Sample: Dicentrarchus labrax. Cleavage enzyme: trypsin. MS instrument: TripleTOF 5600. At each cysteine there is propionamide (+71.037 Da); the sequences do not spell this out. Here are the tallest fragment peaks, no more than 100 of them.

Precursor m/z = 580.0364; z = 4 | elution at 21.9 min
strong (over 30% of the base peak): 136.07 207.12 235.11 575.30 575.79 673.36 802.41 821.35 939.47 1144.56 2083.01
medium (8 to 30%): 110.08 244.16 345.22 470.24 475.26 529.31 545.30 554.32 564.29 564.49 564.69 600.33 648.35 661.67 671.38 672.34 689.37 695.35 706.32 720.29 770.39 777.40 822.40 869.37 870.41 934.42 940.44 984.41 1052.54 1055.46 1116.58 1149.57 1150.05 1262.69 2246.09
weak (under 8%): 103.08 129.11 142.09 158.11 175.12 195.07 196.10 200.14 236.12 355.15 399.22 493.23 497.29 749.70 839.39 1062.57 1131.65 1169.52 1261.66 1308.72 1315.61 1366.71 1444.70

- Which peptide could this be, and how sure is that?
  AYTGREFDDLPLHEQAEAVR [almost certain]

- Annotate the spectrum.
  immonium Y: 136.07
y1+: 175.12
a2+: 207.12
b2+: 235.11
y3+: 345.22
y8++: 470.24
y5+: 545.30
y10++: 575.30
precursor-NH3++++: 575.79
y6+: 673.36
y12++: 689.37
y7+: 802.41
y8+: 939.47
y9+: 1052.54
b9+: 1055.46
y11+: 1262.69
y18+: 2083.01
y19+: 2246.09